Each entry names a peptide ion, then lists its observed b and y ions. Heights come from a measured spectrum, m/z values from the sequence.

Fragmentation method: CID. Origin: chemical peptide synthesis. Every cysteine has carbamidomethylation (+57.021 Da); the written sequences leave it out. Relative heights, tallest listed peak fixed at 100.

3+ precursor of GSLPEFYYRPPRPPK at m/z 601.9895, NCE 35
244.166 1 y2
258.145 1 b3
341.218 1 y3
346.216 1 y6++
355.198 1 b4
424.267 1 y7++
484.240 1 b5
497.319 1 y4
505.798 1 y8++
557.272 1 b9++
587.330 2 y9++
594.372 1 y5
631.309 1 b6
654.325 1 b11++
660.864 4 y10++
691.425 1 y6
725.385 3 y11++
732.375 1 b12++
773.912 100 y12++
794.372 1 b7
829.428 1 b14++
830.454 4 y13++
847.526 1 y7
957.435 1 b8
1010.589 1 y8
1113.536 1 b9
1320.721 1 y10

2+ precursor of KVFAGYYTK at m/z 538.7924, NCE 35
228.171 7 b2
248.160 3 y2
316.158 1 y5++
333.684 1 b6++
351.676 1 y6++
375.239 3 b3
411.224 4 y3
415.216 1 b7++
425.211 1 y7++
446.276 4 b4
465.740 1 b8++
474.745 1 y8++
503.298 1 b5
574.287 3 y4
631.309 16 y5
666.361 3 b6
702.346 21 y6
829.424 6 b7
849.414 100 y7
930.472 8 b8
948.483 58 y8

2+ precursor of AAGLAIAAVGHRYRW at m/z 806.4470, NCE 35
313.187 13 b4
361.198 6 y2
384.224 31 b5
487.259 2 y7++
497.308 15 b6
524.262 22 y3
544.820 3 b12++
558.297 8 y9++
568.345 14 b7
614.839 9 y10++
626.352 10 b13++
639.382 16 b8
650.357 12 y11++
680.363 6 y4
704.402 100 b14++
706.899 9 y12++
735.410 17 y13++
738.451 13 b9
770.928 34 y14++
795.472 5 b10
817.422 7 y5
874.443 14 y6
932.531 11 b11
973.511 10 y7
1044.549 12 y8
1088.632 25 b12
1115.586 13 y9
1228.670 4 y10
1251.696 10 b13
1299.707 4 y11
1407.797 1 b14
1469.812 1 y13

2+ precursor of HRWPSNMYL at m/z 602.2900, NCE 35
289.153 1 b4++
294.167 12 b2
295.165 12 y2
389.691 7 b6++
426.206 2 y3
455.211 53 b7++
480.247 8 b3
533.761 1 y8++
536.743 100 b8++
540.249 1 y4
577.299 2 b4
627.281 1 y5
664.331 1 b5
724.333 8 y6
778.374 8 b6
909.415 21 b7
910.413 20 y7
1066.514 3 y8
1072.478 1 b8

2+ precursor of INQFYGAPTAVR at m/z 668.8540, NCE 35
228.134 8 b2
274.187 5 y2
336.195 1 y7++
345.224 4 y3
356.193 21 b3
417.727 1 y8++
446.272 1 y4
491.261 1 y9++
503.261 29 b4
543.325 100 y5
555.291 21 y10++
612.312 12 y11++
614.362 42 y6
671.383 1 y7
723.346 7 b6
794.383 34 b7
834.447 85 y8
891.436 1 b8
981.515 43 y9
992.484 3 b9
1063.521 4 b10
1109.574 12 y10
1162.589 8 b11
1223.617 1 y11

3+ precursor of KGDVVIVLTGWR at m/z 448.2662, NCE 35
175.119 1 y1
181.103 1 y2++
186.124 1 b2
250.147 1 b5++
260.137 11 y4++
301.151 1 b3
306.689 5 b6++
316.679 19 y5++
356.224 45 b7++
361.198 10 y2
366.214 8 y6++
400.219 3 b4
412.766 62 b8++
418.220 76 y3
422.756 4 y7++
463.289 100 b9++
472.290 1 y8++
491.800 6 b10++
499.287 15 b5
519.267 62 y4
584.840 4 b11++
612.372 31 b6
632.352 24 y5
711.440 36 b7
731.420 5 y6
824.524 13 b8
844.504 1 y7
925.572 1 b9
982.593 1 b10